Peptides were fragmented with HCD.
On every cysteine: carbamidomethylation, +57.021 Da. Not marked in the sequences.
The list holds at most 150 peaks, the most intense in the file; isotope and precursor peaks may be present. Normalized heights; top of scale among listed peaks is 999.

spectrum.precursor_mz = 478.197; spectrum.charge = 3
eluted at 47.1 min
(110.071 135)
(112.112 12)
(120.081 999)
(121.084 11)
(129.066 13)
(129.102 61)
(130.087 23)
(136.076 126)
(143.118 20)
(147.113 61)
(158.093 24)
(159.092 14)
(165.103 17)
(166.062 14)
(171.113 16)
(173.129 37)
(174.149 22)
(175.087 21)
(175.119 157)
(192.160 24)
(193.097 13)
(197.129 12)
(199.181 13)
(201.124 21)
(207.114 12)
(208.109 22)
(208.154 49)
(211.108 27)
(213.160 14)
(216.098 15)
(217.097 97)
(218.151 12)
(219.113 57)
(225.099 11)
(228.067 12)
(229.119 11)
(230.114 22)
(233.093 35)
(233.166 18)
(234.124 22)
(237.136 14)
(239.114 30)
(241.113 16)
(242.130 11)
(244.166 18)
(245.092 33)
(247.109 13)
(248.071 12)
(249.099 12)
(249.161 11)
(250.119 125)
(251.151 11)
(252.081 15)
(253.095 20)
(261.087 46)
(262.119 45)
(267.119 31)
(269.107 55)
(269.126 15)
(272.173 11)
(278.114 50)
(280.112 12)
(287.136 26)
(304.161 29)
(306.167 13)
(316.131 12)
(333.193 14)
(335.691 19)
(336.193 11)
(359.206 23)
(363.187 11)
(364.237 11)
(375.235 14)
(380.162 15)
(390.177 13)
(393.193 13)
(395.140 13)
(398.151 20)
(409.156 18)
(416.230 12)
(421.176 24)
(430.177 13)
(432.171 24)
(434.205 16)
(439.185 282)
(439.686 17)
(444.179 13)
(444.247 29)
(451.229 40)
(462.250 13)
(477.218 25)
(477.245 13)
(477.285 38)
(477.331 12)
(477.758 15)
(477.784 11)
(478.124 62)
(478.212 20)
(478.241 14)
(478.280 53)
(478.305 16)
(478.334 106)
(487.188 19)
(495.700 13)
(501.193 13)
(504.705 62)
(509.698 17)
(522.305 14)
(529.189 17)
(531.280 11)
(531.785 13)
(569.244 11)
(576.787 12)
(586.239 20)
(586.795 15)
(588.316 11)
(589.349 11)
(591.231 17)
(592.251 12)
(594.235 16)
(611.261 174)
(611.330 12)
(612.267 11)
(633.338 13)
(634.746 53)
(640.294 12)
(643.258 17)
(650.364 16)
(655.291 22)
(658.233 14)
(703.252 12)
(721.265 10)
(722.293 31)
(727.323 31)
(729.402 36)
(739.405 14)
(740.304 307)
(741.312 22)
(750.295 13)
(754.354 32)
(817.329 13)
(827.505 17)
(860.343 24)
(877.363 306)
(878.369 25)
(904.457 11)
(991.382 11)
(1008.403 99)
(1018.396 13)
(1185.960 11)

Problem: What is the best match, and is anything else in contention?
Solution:
* FNYMHECFER - near certain

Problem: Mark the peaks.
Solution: 120.081 (imm. F); 740.304 (y5); 877.363 (y6); 439.185 (y6(2+)); 611.261 (y4); 175.119 (y1); 110.071 (imm. H); 136.076 (imm. Y); 250.119 (internal NY-28); 1008.403 (y7); 504.705 (y7(2+)); 269.107 (internal MH); 634.746 (y9-17(2+)); 278.114 (internal NY); 262.119 (b2); 451.229 (y3); 245.092 (b2-17); 722.293 (y5-18); 304.161 (y2); 287.136 (y2-17); 878.369 (y6 M+1); 860.343 (y6-17); 432.171 (internal YMH); 158.093 (y1-17); 741.312 (y5 M+1); 234.124 (a2); 586.239 (y8(2+)); 398.151 (internal MHE); 409.156 (internal NYM); 643.258 (y9(2+)); 439.686 (y6(2+) M+1); 241.113 (internal MH-28); 594.235 (y4-17); 434.205 (y3-17); 430.177 (y6-18(2+)); 495.700 (y7-18(2+)); 612.267 (y4 M+1); 121.084 (imm. F M+1); 991.382 (y7-17)

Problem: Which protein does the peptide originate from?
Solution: Sorting nexin-27 (SNX27, Q96L92), residues 507 to 516.

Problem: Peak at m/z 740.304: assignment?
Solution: The ion at m/z 740.304 is y5, corresponding to the last 5 residues (ECFER), charge 1+.

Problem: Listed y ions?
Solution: y1, y2, y3, y4, y5, y6, y7, y8 and y9.

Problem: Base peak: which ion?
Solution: Peak at m/z 120.081, assigned imm. F: the immonium ion of phenylalanine.